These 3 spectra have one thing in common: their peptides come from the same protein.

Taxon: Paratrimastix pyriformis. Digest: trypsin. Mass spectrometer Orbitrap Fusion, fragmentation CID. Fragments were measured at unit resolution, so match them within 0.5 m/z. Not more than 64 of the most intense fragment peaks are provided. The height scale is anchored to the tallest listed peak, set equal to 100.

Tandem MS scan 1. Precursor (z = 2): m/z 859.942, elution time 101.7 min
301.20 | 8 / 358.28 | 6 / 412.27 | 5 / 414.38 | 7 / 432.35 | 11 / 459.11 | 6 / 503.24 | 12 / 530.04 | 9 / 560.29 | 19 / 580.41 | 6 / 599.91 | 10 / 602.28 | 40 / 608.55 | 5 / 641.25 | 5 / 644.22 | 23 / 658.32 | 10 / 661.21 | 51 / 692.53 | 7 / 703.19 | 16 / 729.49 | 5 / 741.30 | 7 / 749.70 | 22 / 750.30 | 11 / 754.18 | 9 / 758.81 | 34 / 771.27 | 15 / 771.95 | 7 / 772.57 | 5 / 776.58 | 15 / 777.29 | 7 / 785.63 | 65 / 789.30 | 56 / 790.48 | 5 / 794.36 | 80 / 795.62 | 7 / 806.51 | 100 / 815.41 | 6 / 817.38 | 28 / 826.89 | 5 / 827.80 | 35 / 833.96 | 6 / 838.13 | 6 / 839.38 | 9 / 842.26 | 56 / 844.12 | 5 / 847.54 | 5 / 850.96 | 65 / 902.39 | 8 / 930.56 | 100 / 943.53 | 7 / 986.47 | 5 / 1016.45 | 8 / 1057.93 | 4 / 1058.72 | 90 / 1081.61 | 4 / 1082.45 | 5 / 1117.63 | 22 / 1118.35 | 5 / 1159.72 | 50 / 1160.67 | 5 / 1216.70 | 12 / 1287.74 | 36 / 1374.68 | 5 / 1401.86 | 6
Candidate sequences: {"[TMT6plex]-DGTVTNIQTGANDAL": "99%"}
Peak identities: 301.20 y3-NH3, 432.35 y4, 503.24 y5 or b3, 560.29 y6, 602.28 b4, 644.22 y7-NH3, 661.21 y7, 703.19 b5, 771.27 y8-H2O, 789.30 y8, 790.48 y8 M+1, 817.38 b6, 850.96 precursor-H2O 2+, 902.39 y9, 930.56 b7, 1016.45 y10, 1058.72 b8, 1117.63 y11, 1159.72 b9, 1160.67 b9 M+1, 1216.70 y12 or b10, 1287.74 b11, 1374.68 y14, 1401.86 b12

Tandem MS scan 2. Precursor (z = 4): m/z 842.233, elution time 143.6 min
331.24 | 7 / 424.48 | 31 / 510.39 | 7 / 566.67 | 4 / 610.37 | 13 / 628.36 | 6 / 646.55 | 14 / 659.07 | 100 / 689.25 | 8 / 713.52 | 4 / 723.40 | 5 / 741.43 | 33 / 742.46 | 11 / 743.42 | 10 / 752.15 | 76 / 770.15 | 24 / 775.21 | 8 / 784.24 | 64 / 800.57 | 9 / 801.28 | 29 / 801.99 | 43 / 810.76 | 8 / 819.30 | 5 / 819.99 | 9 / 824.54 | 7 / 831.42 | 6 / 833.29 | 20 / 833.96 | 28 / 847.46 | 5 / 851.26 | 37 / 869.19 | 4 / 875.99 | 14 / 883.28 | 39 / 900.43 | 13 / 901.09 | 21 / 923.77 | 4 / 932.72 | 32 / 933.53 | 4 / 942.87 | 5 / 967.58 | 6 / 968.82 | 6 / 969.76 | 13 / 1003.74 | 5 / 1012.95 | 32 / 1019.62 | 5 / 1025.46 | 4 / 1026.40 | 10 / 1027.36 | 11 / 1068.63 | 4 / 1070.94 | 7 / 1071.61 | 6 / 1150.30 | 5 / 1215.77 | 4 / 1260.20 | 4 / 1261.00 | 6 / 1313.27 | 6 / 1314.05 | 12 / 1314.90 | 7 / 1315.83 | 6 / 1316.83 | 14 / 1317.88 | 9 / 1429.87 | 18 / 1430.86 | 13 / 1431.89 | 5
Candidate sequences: {"[TMT6plex]-TPISIPETFVDHVVVWPSLGDNK[TMT6plex]K[TMT6plex]": "99%"}
Peak identities: 331.24 b1, 424.48 y3 2+, 510.39 y5 2+, 610.37 b4-H2O or y7 2+, 628.36 b4, 646.55 y13 3+, 659.07 y8 2+, 713.52 a5, 723.40 b5-H2O, 741.43 b5, 742.46 b5 M+1, 752.15 y9 2+, 784.24 b12 2+, 800.57 y17 3+, 824.54 b13-H2O 2+, 833.96 b13 2+, 847.46 y3, 851.26 y11 2+, 875.99 y19 3+, 883.28 b14 2+, 900.43 y12 2+, 932.72 b15 2+, 967.58 b7, 1012.95 y23 3+, 1019.62 y5, 1026.40 y14 2+, 1068.63 b8, 1215.77 b9, 1260.20 b21 2+, 1313.27 y19 2+, 1316.83 y8, 1317.88 y8 M+1, 1429.87 b11, 1430.86 b11 M+1

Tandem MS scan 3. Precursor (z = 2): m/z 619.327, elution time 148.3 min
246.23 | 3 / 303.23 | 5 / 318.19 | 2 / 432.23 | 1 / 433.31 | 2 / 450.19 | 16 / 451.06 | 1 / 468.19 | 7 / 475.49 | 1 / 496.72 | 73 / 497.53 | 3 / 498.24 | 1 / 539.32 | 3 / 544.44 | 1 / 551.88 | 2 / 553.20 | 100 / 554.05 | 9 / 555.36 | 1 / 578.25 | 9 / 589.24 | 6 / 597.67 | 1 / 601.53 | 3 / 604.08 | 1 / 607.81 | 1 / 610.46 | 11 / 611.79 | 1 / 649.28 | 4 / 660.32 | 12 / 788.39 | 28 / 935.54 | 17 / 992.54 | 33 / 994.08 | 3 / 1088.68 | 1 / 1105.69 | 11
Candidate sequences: {"[TMT6plex]-DMLAQFGLN": "99%"}
Peak identities: 246.23 y2, 303.23 y3, 433.31 y4-NH3, 450.19 y4, 451.06 y4 M+1, 578.25 y5, 589.24 b3, 610.46 precursor-H2O 2+, 649.28 y6, 660.32 b4, 788.39 b5, 935.54 b6, 992.54 b7, 1105.69 b8

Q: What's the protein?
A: Citrate lyase alpha chain (PAPYR_9652, A0ABQ8U7X2).

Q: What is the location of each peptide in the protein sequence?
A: DGTVTNIQTGANDAL (135-149), TPISIPETFVDHVVVWPSLGDNKK (235-258), DMLAQFGLN (637-645).

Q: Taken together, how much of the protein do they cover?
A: 48 of 1005 residues covered (5%).